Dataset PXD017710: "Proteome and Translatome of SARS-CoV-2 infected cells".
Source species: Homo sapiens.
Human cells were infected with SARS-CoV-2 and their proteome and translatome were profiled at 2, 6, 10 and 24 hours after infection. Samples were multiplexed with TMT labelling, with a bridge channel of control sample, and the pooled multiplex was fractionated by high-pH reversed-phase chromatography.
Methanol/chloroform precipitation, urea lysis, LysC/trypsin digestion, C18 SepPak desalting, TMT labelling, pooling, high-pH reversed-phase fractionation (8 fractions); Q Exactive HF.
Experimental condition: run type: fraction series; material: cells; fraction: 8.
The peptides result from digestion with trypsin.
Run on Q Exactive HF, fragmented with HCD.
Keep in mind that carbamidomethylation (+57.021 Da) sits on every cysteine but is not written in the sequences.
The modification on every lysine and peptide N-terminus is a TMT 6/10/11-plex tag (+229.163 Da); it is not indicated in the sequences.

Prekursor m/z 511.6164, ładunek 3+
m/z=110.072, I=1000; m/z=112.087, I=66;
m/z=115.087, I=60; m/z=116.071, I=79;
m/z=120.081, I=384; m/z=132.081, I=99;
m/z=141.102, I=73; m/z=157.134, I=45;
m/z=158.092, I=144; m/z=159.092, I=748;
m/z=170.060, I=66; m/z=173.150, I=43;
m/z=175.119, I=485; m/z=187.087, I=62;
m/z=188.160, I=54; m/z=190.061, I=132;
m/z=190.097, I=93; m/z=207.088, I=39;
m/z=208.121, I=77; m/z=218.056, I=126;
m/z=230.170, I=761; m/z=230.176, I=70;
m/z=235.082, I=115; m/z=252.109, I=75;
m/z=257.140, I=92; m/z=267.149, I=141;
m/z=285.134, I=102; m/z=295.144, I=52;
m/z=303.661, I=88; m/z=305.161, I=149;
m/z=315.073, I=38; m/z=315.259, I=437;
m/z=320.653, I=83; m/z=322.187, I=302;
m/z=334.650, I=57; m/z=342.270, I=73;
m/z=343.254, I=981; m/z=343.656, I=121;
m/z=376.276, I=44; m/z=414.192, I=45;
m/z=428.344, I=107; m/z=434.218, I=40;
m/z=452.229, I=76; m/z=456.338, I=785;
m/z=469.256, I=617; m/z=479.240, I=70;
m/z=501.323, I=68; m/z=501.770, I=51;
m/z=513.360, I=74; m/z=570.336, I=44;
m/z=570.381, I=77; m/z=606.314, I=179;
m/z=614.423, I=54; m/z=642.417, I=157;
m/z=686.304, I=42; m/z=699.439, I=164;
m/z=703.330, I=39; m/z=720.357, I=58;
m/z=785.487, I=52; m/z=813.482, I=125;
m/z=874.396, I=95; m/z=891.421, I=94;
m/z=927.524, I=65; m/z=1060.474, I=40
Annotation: 110.072: immonium H, 343.254: b1, 456.338: b2, 230.170: intact tag, 159.092: immonium W, 469.256: y3, 175.119: y1, 315.259: a1, 120.081: immonium F, 322.187: y2, 606.314: y4, 699.439: b4, 642.417: b3, 305.161: y2-NH3, 158.092: y1-NH3, 813.482: b5, 428.344: a2, 285.134: int HF, 874.396: y7-NH3, 891.421: y7, 257.140: int HF-CO, 303.661: y4^2, 452.229: y3-NH3, 252.109: int NH, 112.087: immonium R-NH3, 927.524: b6, 720.357: y5, 614.423: a3, 295.144: y4-NH3^2, 785.487: a5, 1060.474: y8-NH3, 703.330: y5-NH3
ID: ILWGNNHFFR [0.99]
Modified residues: only the fixed ones
Chemical formula: C71[13C]4H106N19[15N]O15
Mass error: +1.5 ppm
Share of listed intensity explained: 79%
Cleavages seen: 9 of 9
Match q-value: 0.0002
Precursor neutral mass: 1531.827 Da